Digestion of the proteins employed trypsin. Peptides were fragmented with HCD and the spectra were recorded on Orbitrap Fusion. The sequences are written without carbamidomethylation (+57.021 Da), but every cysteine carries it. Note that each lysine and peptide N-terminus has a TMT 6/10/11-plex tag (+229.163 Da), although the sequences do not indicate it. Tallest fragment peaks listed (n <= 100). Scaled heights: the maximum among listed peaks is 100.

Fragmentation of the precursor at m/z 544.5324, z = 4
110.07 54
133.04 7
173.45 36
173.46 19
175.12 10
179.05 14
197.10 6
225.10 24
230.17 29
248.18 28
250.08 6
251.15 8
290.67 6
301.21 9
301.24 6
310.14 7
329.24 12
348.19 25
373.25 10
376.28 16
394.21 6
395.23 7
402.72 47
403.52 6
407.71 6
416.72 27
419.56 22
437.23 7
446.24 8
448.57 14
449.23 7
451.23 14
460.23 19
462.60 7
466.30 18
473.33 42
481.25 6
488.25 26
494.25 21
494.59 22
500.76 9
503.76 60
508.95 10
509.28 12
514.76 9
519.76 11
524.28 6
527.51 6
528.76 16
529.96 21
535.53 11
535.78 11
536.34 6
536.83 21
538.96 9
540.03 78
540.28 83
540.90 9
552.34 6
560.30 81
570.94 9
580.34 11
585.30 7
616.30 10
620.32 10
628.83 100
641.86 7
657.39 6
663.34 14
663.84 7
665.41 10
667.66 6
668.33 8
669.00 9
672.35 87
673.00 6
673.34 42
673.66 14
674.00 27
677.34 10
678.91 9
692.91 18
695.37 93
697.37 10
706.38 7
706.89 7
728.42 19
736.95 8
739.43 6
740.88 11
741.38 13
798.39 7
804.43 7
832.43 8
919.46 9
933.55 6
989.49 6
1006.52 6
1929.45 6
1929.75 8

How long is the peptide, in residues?
A total of 14 residues.

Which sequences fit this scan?
VHNDHSHLGCCRPK - 99%

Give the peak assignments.
110.07  H immonium
133.04  C(cam) immonium
197.10  int(HS-CO)
225.10  int(HS)
230.17  tag ion
251.15  int(HL)
290.67  b3++
301.24  a1
329.24  b1
348.19  b4++
376.28  y1
395.23  y4++
407.71  b5-H2O++
416.72  b5++
419.56  y8+++
448.57  y9+++
451.23  b6-H2O++
460.23  b6++
466.30  b2
473.33  y2
494.25  y10+++
494.59  y10+++ M+1
503.76  y6++
519.76  b7-H2O++
528.76  b7++
540.03  prec-H2O++++
540.28  prec-NH3++++
552.34  a3
560.30  y7++
580.34  b3
585.30  b8++
616.30  y13+++
620.32  y8-NH3++
628.83  y8++
663.34  y9-H2O++
663.84  y9-NH3++
672.35  y9++
695.37  b4
740.88  y10++
741.38  y10++ M+1
798.39  y11++
804.43  a5
832.43  b5
919.46  b6
989.49  y6-NH3
1006.52  y6

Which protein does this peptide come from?
Spermatogenesis-associated protein 6 (SPATA6, Q9NWH7), residues 287 to 300.

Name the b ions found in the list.
b1, b2, b3, b4, b5, b6, b7 and b8.

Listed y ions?
y1, y2, y4, y6, y7, y8, y9, y10, y11 and y13.

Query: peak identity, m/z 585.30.
At m/z 585.30: b8++, corresponding to the first 8 residues (VHNDHSHL), charge 2+.